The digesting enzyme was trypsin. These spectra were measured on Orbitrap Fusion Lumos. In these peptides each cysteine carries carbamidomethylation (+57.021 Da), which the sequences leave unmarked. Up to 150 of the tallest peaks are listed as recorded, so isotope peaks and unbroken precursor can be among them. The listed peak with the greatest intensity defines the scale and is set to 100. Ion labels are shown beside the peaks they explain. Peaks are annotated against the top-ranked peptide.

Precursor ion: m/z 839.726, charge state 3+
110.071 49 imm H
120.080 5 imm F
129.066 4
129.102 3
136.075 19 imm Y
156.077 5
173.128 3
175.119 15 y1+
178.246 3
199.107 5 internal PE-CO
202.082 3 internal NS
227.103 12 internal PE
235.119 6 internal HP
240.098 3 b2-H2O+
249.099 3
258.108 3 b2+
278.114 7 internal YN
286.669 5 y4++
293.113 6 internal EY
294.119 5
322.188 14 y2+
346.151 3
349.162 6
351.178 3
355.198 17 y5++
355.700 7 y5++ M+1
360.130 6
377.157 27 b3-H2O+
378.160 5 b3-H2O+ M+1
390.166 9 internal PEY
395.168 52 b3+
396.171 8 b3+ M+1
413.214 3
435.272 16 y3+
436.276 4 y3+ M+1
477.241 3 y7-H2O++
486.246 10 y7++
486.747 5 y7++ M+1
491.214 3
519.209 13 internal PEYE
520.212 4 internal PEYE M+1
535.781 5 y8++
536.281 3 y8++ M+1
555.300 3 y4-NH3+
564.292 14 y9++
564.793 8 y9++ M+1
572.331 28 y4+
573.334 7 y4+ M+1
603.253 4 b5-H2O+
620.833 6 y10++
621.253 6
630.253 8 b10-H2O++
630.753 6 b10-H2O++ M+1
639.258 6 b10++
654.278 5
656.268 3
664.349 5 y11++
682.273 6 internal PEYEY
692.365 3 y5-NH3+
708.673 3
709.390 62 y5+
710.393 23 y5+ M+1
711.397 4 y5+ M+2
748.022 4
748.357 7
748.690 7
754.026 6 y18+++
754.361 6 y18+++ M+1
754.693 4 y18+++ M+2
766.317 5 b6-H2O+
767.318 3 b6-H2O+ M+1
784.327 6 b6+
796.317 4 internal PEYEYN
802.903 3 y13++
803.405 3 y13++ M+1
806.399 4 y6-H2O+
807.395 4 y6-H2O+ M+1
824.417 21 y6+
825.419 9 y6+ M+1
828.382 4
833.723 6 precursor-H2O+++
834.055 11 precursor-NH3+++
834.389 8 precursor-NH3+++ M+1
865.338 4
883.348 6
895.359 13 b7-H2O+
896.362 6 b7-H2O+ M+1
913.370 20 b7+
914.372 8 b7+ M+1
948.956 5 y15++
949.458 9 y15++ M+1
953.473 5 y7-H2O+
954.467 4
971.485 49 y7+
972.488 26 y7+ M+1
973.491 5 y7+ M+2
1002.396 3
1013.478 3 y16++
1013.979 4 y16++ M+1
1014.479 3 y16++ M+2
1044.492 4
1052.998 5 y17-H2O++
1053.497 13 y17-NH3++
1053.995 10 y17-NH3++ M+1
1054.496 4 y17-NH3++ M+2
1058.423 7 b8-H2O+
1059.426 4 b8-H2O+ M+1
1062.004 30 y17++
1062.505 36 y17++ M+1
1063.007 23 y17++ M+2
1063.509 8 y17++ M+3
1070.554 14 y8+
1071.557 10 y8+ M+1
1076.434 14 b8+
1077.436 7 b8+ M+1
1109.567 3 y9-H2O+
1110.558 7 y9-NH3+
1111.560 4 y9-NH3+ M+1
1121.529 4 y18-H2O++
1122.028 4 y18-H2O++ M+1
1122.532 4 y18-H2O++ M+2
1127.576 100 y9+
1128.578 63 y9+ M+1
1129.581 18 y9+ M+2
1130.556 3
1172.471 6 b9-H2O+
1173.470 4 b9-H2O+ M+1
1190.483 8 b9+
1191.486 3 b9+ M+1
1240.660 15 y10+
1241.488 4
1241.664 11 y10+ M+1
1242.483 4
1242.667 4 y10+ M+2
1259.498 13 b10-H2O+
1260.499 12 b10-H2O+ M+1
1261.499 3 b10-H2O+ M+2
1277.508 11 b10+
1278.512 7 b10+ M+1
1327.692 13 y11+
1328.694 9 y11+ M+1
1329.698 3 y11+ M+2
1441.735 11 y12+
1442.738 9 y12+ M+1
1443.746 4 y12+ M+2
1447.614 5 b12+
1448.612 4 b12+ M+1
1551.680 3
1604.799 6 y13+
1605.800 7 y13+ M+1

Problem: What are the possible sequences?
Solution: EQHPEYEYNSIGVFDHHLFR [99%]